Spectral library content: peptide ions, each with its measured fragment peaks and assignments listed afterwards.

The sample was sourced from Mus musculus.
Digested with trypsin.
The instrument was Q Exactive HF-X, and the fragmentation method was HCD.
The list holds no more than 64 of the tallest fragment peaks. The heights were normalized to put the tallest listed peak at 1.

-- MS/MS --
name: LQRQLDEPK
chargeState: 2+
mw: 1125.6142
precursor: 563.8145
| mz | rel_int | ion |
| :-: | :-: | :-: |
| 244.166 | 1.00 | y2 |
| 754.421 | 0.45 | b6 |
| 883.463 | 0.44 | b7 |
| 394.742 | 0.42 |  |
| 594.371 | 0.39 |  |
| 264.134 | 0.33 |  |
| 429.253 | 0.32 |  |
| 355.198 | 0.30 | y3-H2O |
| 129.102 | 0.29 | y1-H2O |
| 515.296 | 0.21 |  |
| 226.155 | 0.20 | y2-H2O |
| 84.081 | 0.19 | immonium K-NH3 |
| 346.216 | 0.18 |  |
| 147.113 | 0.18 | y1 |
| 691.423 | 0.18 |  |
| 86.097 | 0.11 | immonium L/I |
| 167.081 | 0.09 |  |
| 373.208 | 0.09 | y3 |
| 555.303 | 0.08 | p-NH3^2 |
| 398.206 | 0.08 |  |
| 855.473 | 0.08 | a7 |
| 297.690 | 0.06 |  |
| 788.472 | 0.06 |  |
| 554.807 | 0.06 | p-H2O^2 |
| 377.715 | 0.06 | b6^2 |
| 130.086 | 0.06 | y1-NH3 |
| 217.562 | 0.05 |  |
| 139.087 | 0.05 |  |
| 242.151 | 0.04 | b2 |
| 242.112 | 0.04 |  |
| 345.189 | 0.04 |  |
| 639.391 | 0.04 | b5 |
| 345.652 | 0.03 |  |
| 175.119 | 0.03 |  |
| 110.071 | 0.03 |  |
| 632.380 | 0.03 |  |
| 464.774 | 0.03 |  |
| 524.301 | 0.03 |  |
| 331.655 | 0.03 |  |
| 296.664 | 0.03 |  |
| 209.093 | 0.03 |  |
| 420.247 | 0.03 |  |
| 217.588 | 0.03 |  |
| 440.717 | 0.03 |  |
| 341.219 | 0.03 |  |
| 656.422 | 0.03 |  |
| 526.308 | 0.03 | b4 |
| 546.293 | 0.03 |  |
| 131.118 | 0.03 |  |
| 438.269 | 0.02 |  |
| 126.055 | 0.02 |  |
| 497.322 | 0.02 |  |
| 173.092 | 0.02 |  |
| 101.108 | 0.02 | immonium K |
| 868.451 | 0.02 | y7-NH3 |
| 737.414 | 0.02 |  |
| 195.113 | 0.02 |  |
| 998.526 | 0.02 |  |
| 173.129 | 0.02 |  |
| 246.180 | 0.02 |  |
| 488.237 | 0.02 | y4 |
| 283.180 | 0.02 |  |
| 248.136 | 0.02 |  |
| 506.291 | 0.02 |  |
Reliability: almost certain, 99%

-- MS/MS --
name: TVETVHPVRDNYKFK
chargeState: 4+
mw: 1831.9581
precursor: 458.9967
| mz | rel_int | ion |
| :-: | :-: | :-: |
| 173.128 | 1.00 | a2 |
| 583.819 | 0.51 | y9^2 |
| 129.102 | 0.37 | y1-H2O |
| 443.247 | 0.30 |  |
| 652.347 | 0.24 | y10^2 |
| 443.498 | 0.24 |  |
| 201.123 | 0.21 | b2 |
| 538.952 | 0.20 |  |
| 873.455 | 0.19 |  |
| 294.180 | 0.14 | y2 |
| 147.113 | 0.12 | y1 |
| 533.280 | 0.11 |  |
| 532.947 | 0.11 |  |
| 421.220 | 0.11 |  |
| 575.314 | 0.10 | y9-NH3^2 |
| 574.811 | 0.10 | y9-H2O^2 |
| 130.086 | 0.10 | y1-NH3 |
| 752.403 | 0.09 | y12^2 |
| 435.237 | 0.09 | y10^3 |
| 449.214 | 0.08 |  |
| 237.135 | 0.08 | internal-VH |
| 1166.620 | 0.08 | y9 |
| 128.107 | 0.08 |  |
| 216.991 | 0.07 |  |
| 510.766 | 0.07 |  |
| 743.876 | 0.07 |  |
| 239.094 | 0.07 |  |
| 213.086 | 0.07 | internal-ET-H2O |
| 701.882 | 0.06 | y11^2 |
| 1038.521 | 0.06 |  |
| 752.896 | 0.06 |  |
| 136.075 | 0.06 | immonium Y |
| 467.226 | 0.06 | internal-ETVH |
| 643.838 | 0.06 | y10-NH3^2 |
| 519.617 | 0.06 |  |
| 545.285 | 0.06 |  |
| 710.421 | 0.06 |  |
| 155.118 | 0.06 |  |
| 643.338 | 0.06 | y10-H2O^2 |
| 175.118 | 0.05 |  |
| 520.286 | 0.05 |  |
| 816.921 | 0.05 | y13^2 |
| 468.251 | 0.05 | y11^3 |
| 197.103 | 0.05 |  |
| 229.118 | 0.05 | internal-VE |
| 338.183 | 0.05 | internal-TVH |
| 502.267 | 0.05 |  |
| 276.170 | 0.05 | y2-H2O |
| 762.385 | 0.05 |  |
| 360.102 | 0.04 |  |
| 312.155 | 0.04 | b3-H2O |
| 661.333 | 0.04 |  |
| 429.562 | 0.04 |  |
| 225.042 | 0.04 |  |
| 166.061 | 0.04 |  |
| 299.060 | 0.04 |  |
| 1020.531 | 0.04 |  |
| 745.364 | 0.04 | internal-PVRDNY |
| 575.639 | 0.04 |  |
| 231.098 | 0.04 | internal-ET |
| 505.763 | 0.04 |  |
| 587.311 | 0.04 |  |
| 231.061 | 0.04 |  |
| 429.232 | 0.04 | internal-VETV |
Reliability: almost certain, 99%

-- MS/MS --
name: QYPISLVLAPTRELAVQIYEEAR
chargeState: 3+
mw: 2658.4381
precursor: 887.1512
| mz | rel_int | ion |
| :-: | :-: | :-: |
| 1184.670 | 1.00 | y21^2 |
| 1079.594 | 0.36 | y19^2 |
| 930.002 | 0.31 | y16^2 |
| 979.537 | 0.26 | y17^2 |
| 264.133 | 0.26 | a2 |
| 873.459 | 0.19 | y15^2 |
| 246.122 | 0.17 |  |
| 247.106 | 0.16 |  |
| 837.942 | 0.15 | y14^2 |
| 1036.078 | 0.13 | y18^2 |
| 274.118 | 0.12 | b2-H2O |
| 881.154 | 0.11 | p-H2O^3 |
| 183.149 | 0.10 | internal-PI-CO |
| 292.128 | 0.08 | b2 |
| 244.165 | 0.08 |  |
| 1136.147 | 0.08 | y20^2 |
| 667.329 | 0.06 |  |
| 554.259 | 0.05 |  |
| 298.175 | 0.05 | internal-PIS |
| 882.134 | 0.05 |  |
| 908.448 | 0.05 | y7 |
| 199.180 | 0.05 |  |
| 372.154 | 0.05 | b3-NH3 |
| 280.165 | 0.05 | internal-PIS-H2O |
| 246.154 | 0.05 | y2 |
| 1044.545 | 0.04 |  |
| 411.259 | 0.04 | internal-PISL |
| 1137.124 | 0.04 |  |
| 202.086 | 0.04 |  |
| 485.239 | 0.04 | b4-NH3 |
| 211.143 | 0.04 | internal-PI |
| 1159.636 | 0.03 |  |
| 1273.727 | 0.03 |  |
| 780.388 | 0.03 | y6 |
| 668.351 | 0.03 |  |
| 844.432 | 0.03 |  |
| 227.175 | 0.03 |  |
| 201.122 | 0.03 | internal-IS |
| 1078.563 | 0.03 | y9 |
| 219.112 | 0.03 |  |
| 457.242 | 0.03 |  |
| 393.249 | 0.03 |  |
| 572.284 | 0.03 |  |
| 941.472 | 0.03 |  |
| 784.435 | 0.03 |  |
| 877.490 | 0.03 |  |
| 509.283 | 0.02 |  |
| 1272.727 | 0.02 |  |
| 510.323 | 0.02 |  |
| 226.118 | 0.02 |  |
| 1158.611 | 0.02 |  |
| 375.196 | 0.02 | y3 |
| 845.421 | 0.02 |  |
| 967.012 | 0.02 |  |
| 1274.700 | 0.02 |  |
| 1007.502 | 0.02 | y8 |
| 637.864 | 0.02 |  |
| 637.362 | 0.02 |  |
| 1124.088 | 0.02 |  |
| 958.500 | 0.02 |  |
| 1175.628 | 0.02 |  |
| 909.438 | 0.02 |  |
| 623.405 | 0.02 |  |
| 876.471 | 0.02 |  |
Reliability: almost certain, 99%